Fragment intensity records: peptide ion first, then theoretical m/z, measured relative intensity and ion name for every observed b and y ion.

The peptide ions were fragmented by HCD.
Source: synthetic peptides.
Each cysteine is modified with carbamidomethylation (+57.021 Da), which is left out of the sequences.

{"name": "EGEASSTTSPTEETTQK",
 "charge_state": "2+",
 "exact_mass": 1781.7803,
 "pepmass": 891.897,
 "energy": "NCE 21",
 "ions": [[147.1128,7,"y1"],[187.0713,2,"b2"],[275.1714,5,"y2"],[316.1139,10,"b3"],[376.2191,10,"y3"],[387.1510,15,"b4"],[474.1831,15,"b5"],[477.2667,14,"y4"],[561.2151,8,"b6"],[606.3093,13,"y5"],[662.2628,10,"b7"],[698.8256,4,"y13^2"],[734.3441,9,"y14^2"],[735.3519,6,"y6"],[763.3104,20,"b8"],[798.8654,3,"y15^2"],[850.3425,21,"b9"],[933.4524,100,"y8"],[1020.4844,75,"y9"],[1121.5321,44,"y10"],[1177.4855,3,"b12"],[1222.5797,32,"y11"],[1306.5281,5,"b13"],[1309.6118,39,"y12"],[1396.6438,31,"y13"],[1407.5758,3,"b14"],[1467.6809,8,"y14"]]}

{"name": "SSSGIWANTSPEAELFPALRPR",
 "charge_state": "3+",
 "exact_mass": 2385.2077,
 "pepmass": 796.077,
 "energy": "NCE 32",
 "ions": [[175.0713,7,"b2"],[175.1190,4,"y1"],[272.1717,6,"y2"],[319.1248,19,"b4"],[355.2270,3,"y6^2"],[428.2728,1,"y3"],[428.7612,1,"y7^2"],[432.2089,9,"b5"],[485.3033,2,"y8^2"],[585.3431,7,"y10^2"],[618.2882,5,"b6"],[689.3253,3,"b7"],[698.3908,21,"y12^2"],[709.4468,6,"y6"],[741.9068,16,"y13^2"],[792.4307,17,"y14^2"],[803.3682,1,"b8"],[849.4521,43,"y15^2"],[856.5152,3,"y7"],[884.9706,72,"y16^2"],[978.0103,100,"y17^2"],[1034.5524,5,"y18^2"],[1063.0631,7,"y19^2"],[1106.5791,6,"y20^2"],[1169.6790,2,"y10"],[1395.7743,4,"y12"]]}

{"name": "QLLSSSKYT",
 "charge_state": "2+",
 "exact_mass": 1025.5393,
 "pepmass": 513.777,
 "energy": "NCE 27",
 "ions": [[120.0655,34,"y1"],[242.1499,44,"b2"],[283.1288,29,"y2"],[336.6636,3,"y6^2"],[355.2340,22,"b3"],[393.2056,10,"y7^2"],[411.2238,10,"y3"],[454.2478,7,"b8^2"],[498.2558,18,"y4"],[585.2878,41,"y5"],[672.3199,100,"y6"],[744.4250,6,"b7"],[785.4039,93,"y7"],[898.4880,9,"y8"],[907.4883,6,"b8"]]}

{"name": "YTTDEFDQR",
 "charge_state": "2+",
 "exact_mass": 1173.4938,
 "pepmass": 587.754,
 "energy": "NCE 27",
 "ions": [[175.1190,3,"y1"],[265.1183,35,"b2"],[283.1401,1,"y4^2"],[303.1775,34,"y2"],[347.6614,1,"y5^2"],[366.1660,1,"b3"],[405.1748,1,"y6^2"],[418.2045,9,"y3"],[455.6987,7,"y7^2"],[481.1929,4,"b4"],[506.2225,4,"y8^2"],[565.2729,20,"y4"],[610.2355,2,"b5"],[694.3155,23,"y5"],[757.3039,1,"b6"],[809.3424,30,"y6"],[872.3309,1,"b7"],[910.3901,100,"y7"],[1011.4378,24,"y8"]]}

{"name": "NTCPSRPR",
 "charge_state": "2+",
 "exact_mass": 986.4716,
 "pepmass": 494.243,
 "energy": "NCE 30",
 "ions": [[175.1190,42,"y1"],[216.0979,58,"b2"],[258.1561,5,"y4^2"],[272.1717,60,"y2"],[306.6824,36,"y5^2"],[376.1285,24,"b3"],[386.6978,78,"y6^2"],[407.1872,29,"b7^2"],[437.2216,49,"y7^2"],[612.3576,100,"y5"],[716.3145,28,"b6"],[772.3882,28,"y6"],[813.3672,84,"b7"],[873.4360,6,"y7"]]}

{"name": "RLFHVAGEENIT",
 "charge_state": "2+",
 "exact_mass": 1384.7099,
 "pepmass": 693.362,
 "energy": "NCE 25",
 "ions": [[120.0655,1,"y1"],[233.1496,2,"y2"],[270.1924,1,"b2"],[347.1925,1,"y3"],[362.7163,1,"b6^2"],[417.2609,2,"b3"],[455.7483,3,"b8^2"],[476.2351,1,"y4"],[520.2696,8,"b9^2"],[554.3198,4,"b4"],[577.2911,100,"b10^2"],[633.8331,66,"b11^2"],[653.3882,10,"b5"],[662.2991,1,"y6"],[724.4253,7,"b6"],[733.3363,3,"y7"],[781.4468,1,"b7"],[832.4047,1,"y8"],[910.4894,3,"b8"],[969.4636,2,"y9"],[1039.5320,4,"b9"],[1153.5748,10,"b10"]]}

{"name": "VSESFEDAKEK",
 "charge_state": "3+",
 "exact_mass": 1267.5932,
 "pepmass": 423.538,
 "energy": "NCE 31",
 "ions": [[147.1128,30,"y1"],[187.1077,33,"b2"],[238.1474,15,"y4^2"],[276.1554,19,"y2"],[360.1821,3,"y6^2"],[404.2504,21,"y3"],[433.7163,31,"y7^2"],[475.2875,34,"y4"],[477.2324,61,"y8^2"],[541.7537,17,"y9^2"],[585.2697,63,"y10^2"],[590.3144,65,"y5"],[719.3570,70,"y6"],[866.4254,47,"y7"],[953.4575,100,"y8"]]}

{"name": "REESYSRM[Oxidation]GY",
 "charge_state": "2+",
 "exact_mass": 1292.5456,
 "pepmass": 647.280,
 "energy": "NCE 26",
 "ions": [[182.0812,13,"y1"],[239.1026,24,"y2"],[286.1510,30,"b2"],[386.1380,42,"y3"],[415.1936,100,"b3"],[454.7147,96,"b7^2"],[528.2324,49,"b8^2"],[556.7431,37,"b9^2"],[629.2712,25,"y5"],[665.2889,41,"b5"],[879.3665,50,"y7"],[1008.4091,24,"y8"],[1137.4517,35,"y9"]]}

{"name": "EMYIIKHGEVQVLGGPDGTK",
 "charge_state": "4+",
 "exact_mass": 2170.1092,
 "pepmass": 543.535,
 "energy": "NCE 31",
 "ions": [[147.1128,25,"y1"],[259.1345,13,"y5^2"],[261.0904,10,"b2"],[287.6452,5,"y6^2"],[305.1819,13,"y3"],[372.6980,3,"y8^2"],[420.2089,5,"y4"],[424.1537,6,"b3"],[517.2617,16,"y5"],[551.2735,3,"b9^2"],[574.2831,12,"y6"],[600.3170,17,"y12^2"],[600.8077,15,"b10^2"],[631.3046,100,"y7"],[664.8370,21,"b11^2"],[697.3572,6,"y14^2"],[714.3712,14,"b12^2"],[744.3887,17,"y8"],[778.4167,6,"b6"],[874.4887,6,"y17^2"],[915.4757,2,"b7"]]}